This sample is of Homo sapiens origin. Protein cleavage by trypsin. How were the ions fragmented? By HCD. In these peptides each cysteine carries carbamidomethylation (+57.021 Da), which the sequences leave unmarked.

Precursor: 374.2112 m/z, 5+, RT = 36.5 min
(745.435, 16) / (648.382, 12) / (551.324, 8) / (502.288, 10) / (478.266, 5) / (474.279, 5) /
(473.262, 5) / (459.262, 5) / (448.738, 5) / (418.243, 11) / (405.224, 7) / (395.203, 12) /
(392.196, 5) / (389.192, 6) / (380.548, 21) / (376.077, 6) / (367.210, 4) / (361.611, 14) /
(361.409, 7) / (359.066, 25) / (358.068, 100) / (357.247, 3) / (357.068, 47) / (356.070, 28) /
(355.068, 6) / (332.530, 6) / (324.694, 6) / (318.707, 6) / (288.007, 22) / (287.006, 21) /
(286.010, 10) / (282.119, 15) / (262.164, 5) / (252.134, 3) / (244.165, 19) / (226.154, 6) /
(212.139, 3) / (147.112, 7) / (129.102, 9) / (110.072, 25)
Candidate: M(+15.99)KPELLSGHIPPGHIPK (firm)
PTMs: oxidation on M1 | Elemental formula: C85H139N23O22S | Monoisotopic mass: 1866.0186 Da | Matched intensity: 40% | Protein match: MARVEL domain-containing protein 2 (MARVELD2, Q8N4S9) | Precursor neutral mass: 1866.020 Da
What each peak is:
y1	147.11
y2	244.17
y3	357.25
y5	551.32
y6	648.38
y6(2+)	324.69
y7	745.44
y9(3+)	332.53
y11(3+)	380.55
y12(3+)	418.24
y1-18	129.10
y2-18	226.15
b2-64	212.14
p-64(5+)	361.41
internal PPG	252.13
internal SGH	282.12
internal PPGH	389.19
internal LSGH	395.20
internal GHIP	405.22
imm H	110.07
p-64(5+)+i	361.61